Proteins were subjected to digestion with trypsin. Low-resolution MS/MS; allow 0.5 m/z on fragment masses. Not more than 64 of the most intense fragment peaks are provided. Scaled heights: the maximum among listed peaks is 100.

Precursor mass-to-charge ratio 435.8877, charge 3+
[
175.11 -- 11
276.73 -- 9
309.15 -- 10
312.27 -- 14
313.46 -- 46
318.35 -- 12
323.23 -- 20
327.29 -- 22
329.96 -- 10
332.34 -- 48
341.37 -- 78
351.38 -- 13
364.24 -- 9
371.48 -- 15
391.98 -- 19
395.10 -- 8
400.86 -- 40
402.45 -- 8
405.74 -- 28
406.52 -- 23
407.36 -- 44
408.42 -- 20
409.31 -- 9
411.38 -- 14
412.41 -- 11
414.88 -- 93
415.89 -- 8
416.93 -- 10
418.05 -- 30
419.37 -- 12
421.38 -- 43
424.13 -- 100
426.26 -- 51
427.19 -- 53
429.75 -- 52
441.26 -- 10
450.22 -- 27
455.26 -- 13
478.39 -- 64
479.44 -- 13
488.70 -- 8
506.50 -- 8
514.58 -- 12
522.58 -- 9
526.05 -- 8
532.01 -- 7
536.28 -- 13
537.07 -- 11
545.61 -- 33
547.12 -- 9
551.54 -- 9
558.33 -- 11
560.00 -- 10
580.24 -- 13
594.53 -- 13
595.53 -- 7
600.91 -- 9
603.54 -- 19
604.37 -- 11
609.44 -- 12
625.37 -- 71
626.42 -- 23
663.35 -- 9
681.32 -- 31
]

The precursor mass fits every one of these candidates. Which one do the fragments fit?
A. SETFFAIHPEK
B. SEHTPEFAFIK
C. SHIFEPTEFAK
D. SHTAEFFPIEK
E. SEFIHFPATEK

SEHTPEFAFIK, option B. In terms of matched b and y ions, the counts are 6 for A, 14 for B, 5 for C, 4 for D and 6 for E.

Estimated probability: 0.99
Identified fragments: 276.73: b(5)²⁺; 313.46: y(5)²⁺; 341.37: b(6)²⁺; 407.36: y(3); 414.88: b(7)²⁺; 426.26: y(7)²⁺; 450.22: b(8)²⁺; 455.26: b(4); 478.39: y(4); 479.44: y(4) 13C; 545.61: y(9)²⁺; 580.24: b(10)²⁺; 625.37: y(5); 626.42: y(5) 13C; 681.32: b(6)